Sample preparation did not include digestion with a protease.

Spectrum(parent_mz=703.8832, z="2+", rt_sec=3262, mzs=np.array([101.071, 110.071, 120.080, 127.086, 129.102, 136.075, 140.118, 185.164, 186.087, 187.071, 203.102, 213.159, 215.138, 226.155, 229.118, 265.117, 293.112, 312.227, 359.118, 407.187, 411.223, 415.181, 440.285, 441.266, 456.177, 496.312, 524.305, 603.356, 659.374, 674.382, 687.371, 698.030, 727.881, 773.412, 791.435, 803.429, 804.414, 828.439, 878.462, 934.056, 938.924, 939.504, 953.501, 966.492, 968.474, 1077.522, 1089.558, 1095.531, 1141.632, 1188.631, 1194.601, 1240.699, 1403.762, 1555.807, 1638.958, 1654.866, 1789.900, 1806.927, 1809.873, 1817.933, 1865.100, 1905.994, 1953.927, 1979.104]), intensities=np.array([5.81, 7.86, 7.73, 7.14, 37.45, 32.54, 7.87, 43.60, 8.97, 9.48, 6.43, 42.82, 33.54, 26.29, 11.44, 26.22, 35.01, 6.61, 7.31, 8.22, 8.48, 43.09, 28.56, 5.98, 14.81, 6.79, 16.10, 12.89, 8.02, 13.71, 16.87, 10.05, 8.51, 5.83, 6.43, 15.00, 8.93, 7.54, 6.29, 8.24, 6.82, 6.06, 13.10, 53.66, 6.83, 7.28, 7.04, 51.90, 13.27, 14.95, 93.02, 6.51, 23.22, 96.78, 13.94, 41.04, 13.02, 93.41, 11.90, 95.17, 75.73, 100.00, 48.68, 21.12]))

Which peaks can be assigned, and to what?
215.138 y2 | 440.285 y4 | 674.382 y6 | 803.429 y7 | 966.492 y8 | 1095.531 y9 | 1194.601 y10 | 213.159 b2 | 312.227 b3 | 441.266 b4 | 804.414 b7 | 1077.522 y9-18 | 185.164 a2 | 136.075 imm Y

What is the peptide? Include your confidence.
LVVEYEAYPKPV (confidence 99%)
Likely co-fragmented peptide: YEYVTALQNLRESKPPDS/3 at m/z 704.02, with 293.112 b2 | 415.181 y4 | 456.177 b3 | 968.474 b8 | 1555.807 y14 | 1654.866 y15 | 1817.933 y16